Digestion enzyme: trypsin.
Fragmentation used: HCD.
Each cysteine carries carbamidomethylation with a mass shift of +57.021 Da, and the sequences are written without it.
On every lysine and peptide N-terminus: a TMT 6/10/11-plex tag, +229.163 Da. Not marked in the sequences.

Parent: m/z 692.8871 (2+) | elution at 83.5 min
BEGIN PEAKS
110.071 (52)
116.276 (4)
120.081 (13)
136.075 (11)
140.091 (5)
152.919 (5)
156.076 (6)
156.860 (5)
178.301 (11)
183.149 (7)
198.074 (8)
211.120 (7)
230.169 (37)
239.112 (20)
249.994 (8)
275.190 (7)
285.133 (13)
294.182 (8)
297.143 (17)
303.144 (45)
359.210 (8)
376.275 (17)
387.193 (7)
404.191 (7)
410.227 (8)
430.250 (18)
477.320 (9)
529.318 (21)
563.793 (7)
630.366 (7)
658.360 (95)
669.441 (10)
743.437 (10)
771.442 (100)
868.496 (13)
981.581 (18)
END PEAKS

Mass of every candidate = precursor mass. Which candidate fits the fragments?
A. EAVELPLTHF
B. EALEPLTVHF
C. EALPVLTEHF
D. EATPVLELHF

Pick A, EAVELPLTHF.

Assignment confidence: confident, 99%
Peak assignments: {"y2 +HF": 303.144, "y3 +T": 404.191, "b1 +E": 359.210, "b2 +A": 430.250, "b3 +V": 529.318, "b4 +E": 658.360, "b5 +L": 771.442, "b6 +P": 868.496, "b7 +L": 981.581, "y2-H2O": 285.133, "a4": 630.366, "int(TH-CO)": 211.120, "int(TH)": 239.112, "H immonium": 110.071, "F immonium": 120.081, "whole tag": 230.169}